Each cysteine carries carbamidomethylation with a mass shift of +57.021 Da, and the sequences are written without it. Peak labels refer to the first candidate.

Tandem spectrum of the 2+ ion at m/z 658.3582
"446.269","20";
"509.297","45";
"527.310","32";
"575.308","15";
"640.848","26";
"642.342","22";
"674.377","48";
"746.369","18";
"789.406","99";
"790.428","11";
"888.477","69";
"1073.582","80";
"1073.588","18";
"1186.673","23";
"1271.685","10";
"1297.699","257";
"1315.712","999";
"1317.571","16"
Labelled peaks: prec 1315.71 | y7 789.41 | y8 888.48 | y6 674.38 | b5 527.31 | y11 1186.67 | b6 642.34 | y4 446.27 | y10 1073.59 | y5 575.31
Top hit: ELGKVDVETAVR
ID confidence: confident
Molecular formula: C56H98N16O20; Calculated monoisotopic mass: 1314.7143 Da; Matched intensity: 74%; Backbone bonds with an ion: 7 of 11; Order not shown by the fragments: G3-K4, T9-R12

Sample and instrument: The digesting enzyme was trypsin.